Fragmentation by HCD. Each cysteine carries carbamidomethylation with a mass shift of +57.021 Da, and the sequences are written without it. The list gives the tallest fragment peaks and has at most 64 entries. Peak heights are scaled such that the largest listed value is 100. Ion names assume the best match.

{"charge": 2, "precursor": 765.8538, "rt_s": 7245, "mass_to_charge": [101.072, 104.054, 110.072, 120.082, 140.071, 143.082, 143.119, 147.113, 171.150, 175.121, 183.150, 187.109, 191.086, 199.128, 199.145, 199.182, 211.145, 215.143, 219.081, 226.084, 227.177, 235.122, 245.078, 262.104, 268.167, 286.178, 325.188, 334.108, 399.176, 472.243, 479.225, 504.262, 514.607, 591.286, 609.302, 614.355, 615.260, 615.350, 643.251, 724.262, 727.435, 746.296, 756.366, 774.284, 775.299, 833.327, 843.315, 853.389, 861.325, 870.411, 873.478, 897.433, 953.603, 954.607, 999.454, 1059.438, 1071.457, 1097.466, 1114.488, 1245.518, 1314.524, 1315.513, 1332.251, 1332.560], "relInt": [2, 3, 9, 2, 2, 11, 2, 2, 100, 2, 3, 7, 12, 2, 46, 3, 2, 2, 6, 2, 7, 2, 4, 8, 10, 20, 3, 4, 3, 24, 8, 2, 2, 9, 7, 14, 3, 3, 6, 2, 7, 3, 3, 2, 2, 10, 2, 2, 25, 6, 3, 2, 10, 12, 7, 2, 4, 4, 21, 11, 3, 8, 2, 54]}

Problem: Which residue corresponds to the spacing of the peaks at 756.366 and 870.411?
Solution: The observed gap, 114.045, agrees with the residue mass of asparagine (N), 114.043.

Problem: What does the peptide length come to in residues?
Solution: Residues: 13.

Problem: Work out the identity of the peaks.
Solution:
- y(2), 262.104
- y(4), 472.243
- y(5), 609.302
- y(6), 756.366
- y(7), 870.411
- y(8), 999.454
- y(9), 1114.488
- y(10), 1245.518
- y(11), 1332.560
- b(2), 199.145
- b(3), 286.178
- y(2)-NH3, 245.078
- y(5)-H2O, 591.286
- y(7)-NH3, 853.389
- y(9)-NH3, 1097.466
- y(11)-H2O, 1314.524
- y(11)-NH3, 1315.513
- b(3)-H2O, 268.167
- a(2), 171.150
- int. PL-CO, 183.150
- int. VS, 187.109
- int. SM-CO, 191.086
- int. PL, 211.145
- int. SM, 219.081
- int. HP, 235.122
- int. PLN, 325.188
- int. SMD, 334.108
- int. NFH, 399.176
- imm M, 104.054
- imm H, 110.072
- imm F, 120.082

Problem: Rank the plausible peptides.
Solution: VVSMDENFHPLNE [near certain]

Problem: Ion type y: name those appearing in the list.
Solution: y2, y4, y5, y6, y7, y8, y9, y10 and y11.

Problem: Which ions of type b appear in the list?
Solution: b2 and b3.